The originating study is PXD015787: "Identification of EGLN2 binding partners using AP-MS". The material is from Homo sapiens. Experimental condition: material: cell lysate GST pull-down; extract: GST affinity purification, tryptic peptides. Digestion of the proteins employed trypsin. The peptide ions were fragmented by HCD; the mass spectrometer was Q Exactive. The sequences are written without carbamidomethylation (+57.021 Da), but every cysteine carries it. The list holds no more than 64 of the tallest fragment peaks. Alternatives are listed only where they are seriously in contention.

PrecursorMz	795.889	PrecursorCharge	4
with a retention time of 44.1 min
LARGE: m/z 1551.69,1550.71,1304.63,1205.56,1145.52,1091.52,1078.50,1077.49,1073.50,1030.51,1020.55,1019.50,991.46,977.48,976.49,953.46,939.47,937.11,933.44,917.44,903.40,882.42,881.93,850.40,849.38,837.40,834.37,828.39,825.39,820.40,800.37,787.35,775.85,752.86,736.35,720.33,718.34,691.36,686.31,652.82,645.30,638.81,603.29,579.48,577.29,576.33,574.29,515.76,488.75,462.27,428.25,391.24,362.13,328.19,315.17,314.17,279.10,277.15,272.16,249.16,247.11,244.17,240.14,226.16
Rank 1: [+43.0058]-TLGLYGKDQQEAALVDMVNDGVEDLRCK
ID confidence: 0.90
Monoisotopic mass: 3179.5227 Da
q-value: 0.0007
From protein: Glutathione S-transferase P (GSTP1, P09211)
Residues whose order the peaks leave open: T1-G3, Y5-Q10, G21-V22, L25-K28
Interpreted peaks: b2-H2O = 240.14 | int. LY-CO = 249.16 | int. LY = 277.15 | b3 = 315.17 | int. LVD = 328.19 | b4 = 428.25 | int. LYGK = 462.27 | y8++ = 488.75 | b10++ = 574.29 | y4 = 576.33 | y10++ = 603.29 | b11++ = 638.81 | y11++ = 652.82 | y5 = 691.36 | y12++ = 718.34 | y13++ = 775.85 | y6 = 820.40 | y14++ = 825.39 | y15++ = 881.93 | y15++ iso1 = 882.42 | y16++ = 917.44 | y8 = 976.49 | y9-H2O = 1073.50 | y9 = 1091.52 | y10 = 1205.56 | y11 = 1304.63 | y13 = 1550.71